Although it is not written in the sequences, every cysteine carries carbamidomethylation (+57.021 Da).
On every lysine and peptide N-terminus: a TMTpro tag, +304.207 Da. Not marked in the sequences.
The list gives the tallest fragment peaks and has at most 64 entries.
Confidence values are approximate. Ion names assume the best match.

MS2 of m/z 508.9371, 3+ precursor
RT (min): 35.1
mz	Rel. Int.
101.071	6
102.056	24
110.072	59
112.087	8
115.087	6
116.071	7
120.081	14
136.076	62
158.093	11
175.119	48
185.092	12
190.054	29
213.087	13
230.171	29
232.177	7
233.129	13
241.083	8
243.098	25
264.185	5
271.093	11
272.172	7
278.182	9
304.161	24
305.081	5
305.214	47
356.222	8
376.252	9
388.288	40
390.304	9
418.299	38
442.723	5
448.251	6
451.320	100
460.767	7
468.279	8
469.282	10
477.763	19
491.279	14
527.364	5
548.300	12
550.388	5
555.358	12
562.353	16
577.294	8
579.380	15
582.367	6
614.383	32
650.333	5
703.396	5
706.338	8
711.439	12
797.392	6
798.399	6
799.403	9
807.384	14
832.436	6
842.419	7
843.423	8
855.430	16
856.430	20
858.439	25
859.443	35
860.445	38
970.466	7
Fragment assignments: y1 +R (175.119), y4 +VSS (448.251), y5 +E (577.294), y6 +E (706.338), y7 +T (807.384), b1 +L (418.299), b2 +H (555.358), b2 2+ (278.182), y1-NH3 (158.093), a1 (390.304), a2 (527.364), imm(E) (102.056), imm(H) (110.072), imm(R-NH3) (112.087), imm(Y) (136.076), cleaved tag (305.214)
Best candidate: LHYTEEVSSR, 99%
Precursor mass error: -0.6 ppm
Intensity explained: 33%
Bond coverage: 7 of 9
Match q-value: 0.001

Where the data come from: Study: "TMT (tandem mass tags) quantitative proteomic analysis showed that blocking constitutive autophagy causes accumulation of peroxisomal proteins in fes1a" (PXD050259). The sample is from Arabidopsis thaliana. The sample: material: seedlings; medium: MS solid medium. Digested with trypsin. Note that the data were acquired on Q Exactive HF with HCD fragmentation.